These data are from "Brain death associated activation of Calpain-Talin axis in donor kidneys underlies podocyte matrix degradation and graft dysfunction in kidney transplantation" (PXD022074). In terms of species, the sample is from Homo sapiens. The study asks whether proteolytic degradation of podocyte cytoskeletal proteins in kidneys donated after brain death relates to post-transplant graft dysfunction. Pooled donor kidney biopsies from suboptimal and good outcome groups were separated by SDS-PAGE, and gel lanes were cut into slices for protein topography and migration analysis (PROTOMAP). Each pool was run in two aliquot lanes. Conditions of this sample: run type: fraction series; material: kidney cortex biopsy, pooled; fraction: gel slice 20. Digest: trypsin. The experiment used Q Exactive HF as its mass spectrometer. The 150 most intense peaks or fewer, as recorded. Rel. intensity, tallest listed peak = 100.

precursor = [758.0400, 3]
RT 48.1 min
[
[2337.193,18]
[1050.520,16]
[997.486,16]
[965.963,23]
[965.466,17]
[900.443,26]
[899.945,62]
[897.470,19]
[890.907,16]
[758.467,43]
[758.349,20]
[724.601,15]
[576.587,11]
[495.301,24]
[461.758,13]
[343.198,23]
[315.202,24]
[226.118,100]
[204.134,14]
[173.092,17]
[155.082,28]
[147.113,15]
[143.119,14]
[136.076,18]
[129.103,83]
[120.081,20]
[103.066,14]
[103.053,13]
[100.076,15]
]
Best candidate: ATAVMPDGQ(+0.98)FKDISLSDYKGK
Reliability: moderate
Peak labels:
  120.08 Imm-F
  129.10 y1-H2O
  136.08 Imm-Y
  147.11 y1
  155.08 b2-H2O
  173.09 b2
  204.13 y2
  226.12 b3-H2O
  315.20 y3-NH3
  343.20 b4
  897.47 y8
  899.95 y16^2+
  900.44 y16^2+ isotope
  965.47 y17^2+
  965.96 y17^2+ isotope
  1050.52 y19^2+